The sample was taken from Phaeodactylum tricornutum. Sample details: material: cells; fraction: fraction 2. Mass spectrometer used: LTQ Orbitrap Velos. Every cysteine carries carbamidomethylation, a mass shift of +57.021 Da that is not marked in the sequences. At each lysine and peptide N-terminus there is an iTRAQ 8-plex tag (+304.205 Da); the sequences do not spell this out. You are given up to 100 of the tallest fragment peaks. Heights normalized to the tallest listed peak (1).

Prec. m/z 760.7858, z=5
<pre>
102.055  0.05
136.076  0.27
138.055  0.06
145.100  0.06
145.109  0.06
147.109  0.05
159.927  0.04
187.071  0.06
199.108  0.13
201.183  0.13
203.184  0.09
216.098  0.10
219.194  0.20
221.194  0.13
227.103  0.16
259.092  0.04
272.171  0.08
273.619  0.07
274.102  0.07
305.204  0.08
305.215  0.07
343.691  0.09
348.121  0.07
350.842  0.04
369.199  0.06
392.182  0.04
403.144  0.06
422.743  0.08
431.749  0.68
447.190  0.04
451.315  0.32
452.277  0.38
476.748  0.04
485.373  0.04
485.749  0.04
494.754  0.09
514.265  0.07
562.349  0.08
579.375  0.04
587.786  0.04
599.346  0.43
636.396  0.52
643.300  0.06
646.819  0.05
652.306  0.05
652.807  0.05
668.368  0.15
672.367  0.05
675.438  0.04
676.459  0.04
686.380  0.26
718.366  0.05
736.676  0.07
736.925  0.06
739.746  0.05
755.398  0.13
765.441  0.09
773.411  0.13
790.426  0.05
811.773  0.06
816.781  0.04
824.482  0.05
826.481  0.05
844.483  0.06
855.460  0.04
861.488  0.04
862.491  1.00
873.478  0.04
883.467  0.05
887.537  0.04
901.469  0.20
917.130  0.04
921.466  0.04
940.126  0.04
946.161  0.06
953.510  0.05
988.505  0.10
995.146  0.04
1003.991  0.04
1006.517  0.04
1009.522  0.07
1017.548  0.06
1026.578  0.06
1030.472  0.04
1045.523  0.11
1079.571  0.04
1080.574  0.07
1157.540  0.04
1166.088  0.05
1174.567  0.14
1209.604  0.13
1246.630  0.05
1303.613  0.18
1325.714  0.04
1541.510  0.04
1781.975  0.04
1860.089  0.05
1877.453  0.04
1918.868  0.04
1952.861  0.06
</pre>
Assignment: FFSSQSGEEYTSLEKYVEAM(ox)PEGQK, confident
PTMs: oxidation on M20 | Monoisotopic mass: 3798.9067 Da | Backbone bonds with an ion: 18 of 24 | Measured neutral mass: 3798.893 Da
Explained peaks: [(102.06, "imm E"), (136.08, "imm Y"), (187.07, "int. GE"), (199.11, "int. PE-CO"), (216.10, "int. SQ"), (227.10, "int. PE"), (259.09, "int. EE"), (274.10, "int. SGE"), (305.22, "intact tag"), (348.12, "int. EAM(ox)"), (392.18, "int. YVE"), (403.14, "int. SGEE"), (422.74, "y5-H2O++"), (431.75, "y5++"), (447.19, "int. VEAM(ox)"), (451.32, "y1+"), (452.28, "b1+"), (562.35, "y2-NH3+"), (579.38, "y2+"), (599.35, "b2+"), (636.40, "y3+"), (668.37, "b3-H2O+"), (675.44, "int. LEK"), (686.38, "b3+"), (755.40, "b4-H2O+"), (765.44, "y4+"), (773.41, "b4+"), (824.48, "int. EKYV"), (844.48, "y5-H2O+"), (862.49, "y5+"), (873.48, "a5+"), (883.47, "b5-H2O+"), (901.47, "b5+"), (988.51, "b6+"), (1009.52, "y6+"), (1045.52, "b7+"), (1080.57, "y7+"), (1157.54, "b8-NH3+"), (1174.57, "b8+"), (1209.60, "y8+"), (1246.63, "b16++"), (1303.61, "b9+")]